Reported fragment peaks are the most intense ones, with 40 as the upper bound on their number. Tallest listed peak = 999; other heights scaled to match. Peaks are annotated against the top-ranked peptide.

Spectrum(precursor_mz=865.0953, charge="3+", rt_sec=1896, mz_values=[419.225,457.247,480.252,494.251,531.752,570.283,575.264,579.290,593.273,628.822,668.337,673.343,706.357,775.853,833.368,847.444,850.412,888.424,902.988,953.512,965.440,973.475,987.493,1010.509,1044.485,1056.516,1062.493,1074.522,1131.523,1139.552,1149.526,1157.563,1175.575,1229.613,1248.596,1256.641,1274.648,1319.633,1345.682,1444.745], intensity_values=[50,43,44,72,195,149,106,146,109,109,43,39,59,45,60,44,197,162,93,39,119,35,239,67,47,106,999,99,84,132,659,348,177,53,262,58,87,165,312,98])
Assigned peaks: 419.225 [y5], 593.273 [y6], 706.357 [y7], 850.412 [y9], 965.440 [y10], 1062.493 [y11], 531.752 [y11++], 1149.526 [y12], 575.264 [y12++], 1248.596 [y13], 1319.633 [y14], 668.337 [b7], 888.424 [b9], 987.493 [b10], 494.251 [b10++], 1074.522 [b11], 1175.575 [b12], 1274.648 [b13], 1345.682 [b14], 673.343 [b14++], 1444.745 [b15], 1044.485 [y11-H2O], 1131.523 [y12-H2O], 1056.516 [b11-H2O], 1157.563 [b12-H2O], 579.290 [b12-H2O++], 1256.641 [b13-H2O], 628.822 [b13-H2O++]
Suggested sequence: STLAGHTGYVSTVAVSPDGSLC[Propionamide]ASGGK
Match probability: 70%

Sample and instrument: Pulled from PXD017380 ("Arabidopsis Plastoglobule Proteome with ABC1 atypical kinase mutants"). Sample organism: Arabidopsis thaliana. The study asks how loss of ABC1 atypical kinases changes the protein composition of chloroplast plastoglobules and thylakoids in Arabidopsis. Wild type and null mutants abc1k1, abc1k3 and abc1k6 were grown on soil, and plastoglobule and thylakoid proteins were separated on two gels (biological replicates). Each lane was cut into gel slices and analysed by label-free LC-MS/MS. Sample details: strain: Col-0; time: 2.5 weeks growth; medium: soil, 16 hour photoperiod. Cleaved with trypsin. The data come from Q Exactive.